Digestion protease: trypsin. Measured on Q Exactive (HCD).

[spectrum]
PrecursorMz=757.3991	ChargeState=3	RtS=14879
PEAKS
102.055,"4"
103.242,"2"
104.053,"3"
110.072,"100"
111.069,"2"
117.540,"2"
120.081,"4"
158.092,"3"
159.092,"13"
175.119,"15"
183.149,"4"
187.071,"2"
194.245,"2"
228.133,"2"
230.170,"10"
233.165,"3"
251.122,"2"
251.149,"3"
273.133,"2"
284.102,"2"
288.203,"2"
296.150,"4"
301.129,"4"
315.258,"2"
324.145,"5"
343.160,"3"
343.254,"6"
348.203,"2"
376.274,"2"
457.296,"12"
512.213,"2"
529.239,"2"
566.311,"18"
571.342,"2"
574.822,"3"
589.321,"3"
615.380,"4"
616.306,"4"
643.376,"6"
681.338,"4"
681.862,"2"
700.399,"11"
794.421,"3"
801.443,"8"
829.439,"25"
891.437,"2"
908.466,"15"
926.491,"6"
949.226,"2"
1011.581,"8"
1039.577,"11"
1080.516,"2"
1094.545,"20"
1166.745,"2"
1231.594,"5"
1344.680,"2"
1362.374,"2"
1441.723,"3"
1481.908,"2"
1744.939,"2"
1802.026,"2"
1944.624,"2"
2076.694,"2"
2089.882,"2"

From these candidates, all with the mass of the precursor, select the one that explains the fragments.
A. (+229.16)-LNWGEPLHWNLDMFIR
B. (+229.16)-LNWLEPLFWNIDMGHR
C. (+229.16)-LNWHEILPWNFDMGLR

A, namely (+229.16)-LNWGEPLHWNLDMFIR.

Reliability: 99%
Interpreted peaks: y1 +R (175.119), y2 +I (288.203), y4 +MF (566.311), y5 +D (681.338), y6 +L (794.421), y7 +N (908.466), y8 +W (1094.545), y9 +H (1231.594), y9^2 (616.306), y10 +L (1344.680), b1 +(+229.16)-L (343.254), b2 +N (457.296), b3 +W (643.376), b4 +G (700.399), b5 +E (829.439), b6 +P (926.491), b7 +L (1039.577), b9^2 +HW (681.862), y1-NH3 (158.092), y7-NH3 (891.437), a1 (315.258), a3 (615.380), a5 (801.443), a7 (1011.581), internal-GE (187.071), internal-NL (228.133), internal-LH (251.149), internal-NW-CO (273.133), internal-HW-CO (296.150), internal-NW (301.129), internal-HW (324.145), internal-NLD (343.160), internal-PLH (348.203), internal-WNLD (529.239), imm(E) (102.055), imm(M) (104.053), imm(H) (110.072), imm(F) (120.081), imm(W) (159.092), tag ion (230.170)